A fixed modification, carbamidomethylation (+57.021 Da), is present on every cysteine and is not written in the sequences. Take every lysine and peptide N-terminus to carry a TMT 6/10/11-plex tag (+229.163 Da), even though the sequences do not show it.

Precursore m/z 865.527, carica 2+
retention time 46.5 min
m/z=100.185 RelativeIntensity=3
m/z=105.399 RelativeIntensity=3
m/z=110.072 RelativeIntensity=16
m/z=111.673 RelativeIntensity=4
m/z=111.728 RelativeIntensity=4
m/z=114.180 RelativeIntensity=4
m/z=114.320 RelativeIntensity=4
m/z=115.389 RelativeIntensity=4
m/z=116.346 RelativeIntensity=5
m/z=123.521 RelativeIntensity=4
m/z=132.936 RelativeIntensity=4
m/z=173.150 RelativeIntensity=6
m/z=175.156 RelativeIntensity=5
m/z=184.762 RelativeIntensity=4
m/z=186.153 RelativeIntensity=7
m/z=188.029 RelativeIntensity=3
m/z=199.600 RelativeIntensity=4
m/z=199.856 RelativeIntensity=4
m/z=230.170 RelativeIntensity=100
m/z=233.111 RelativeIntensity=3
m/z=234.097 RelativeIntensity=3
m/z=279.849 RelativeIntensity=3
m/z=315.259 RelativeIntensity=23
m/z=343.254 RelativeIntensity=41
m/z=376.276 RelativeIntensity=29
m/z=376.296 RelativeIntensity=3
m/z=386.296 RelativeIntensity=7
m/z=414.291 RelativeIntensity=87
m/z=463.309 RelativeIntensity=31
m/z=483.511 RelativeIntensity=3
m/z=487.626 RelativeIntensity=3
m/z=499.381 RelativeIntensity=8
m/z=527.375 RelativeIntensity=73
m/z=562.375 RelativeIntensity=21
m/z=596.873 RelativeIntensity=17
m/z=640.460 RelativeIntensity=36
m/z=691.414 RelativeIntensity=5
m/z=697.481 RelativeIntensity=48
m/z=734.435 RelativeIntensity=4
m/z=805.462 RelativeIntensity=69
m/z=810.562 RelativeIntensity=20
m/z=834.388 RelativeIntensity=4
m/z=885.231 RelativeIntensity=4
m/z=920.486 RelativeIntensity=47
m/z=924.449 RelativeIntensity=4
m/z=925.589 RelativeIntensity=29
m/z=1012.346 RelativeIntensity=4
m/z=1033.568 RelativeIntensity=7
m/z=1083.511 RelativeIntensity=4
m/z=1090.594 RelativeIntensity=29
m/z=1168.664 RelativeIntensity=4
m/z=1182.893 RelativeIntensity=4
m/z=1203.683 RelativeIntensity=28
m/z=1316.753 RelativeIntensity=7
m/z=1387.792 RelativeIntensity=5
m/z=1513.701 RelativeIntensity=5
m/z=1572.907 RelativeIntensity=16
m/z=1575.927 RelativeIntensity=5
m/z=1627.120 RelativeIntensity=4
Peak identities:
m/z 376.276: y1
m/z 1033.568: y7
m/z 1090.594: y8
m/z 1203.683: y9
m/z 1387.792: y11
m/z 343.254: b1
m/z 527.375: b3
m/z 640.460: b4
m/z 697.481: b5
m/z 315.259: a1
m/z 499.381: a3
m/z 230.170: tag ion
Candidates:
* LIALGEENATLK, toss-up, 50%
* LAILGEENATLK, long shot, 35%

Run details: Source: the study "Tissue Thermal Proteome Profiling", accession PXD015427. The sample was taken from Rattus norvegicus. Protein cleavage by trypsin. Instrument: Q Exactive, HCD.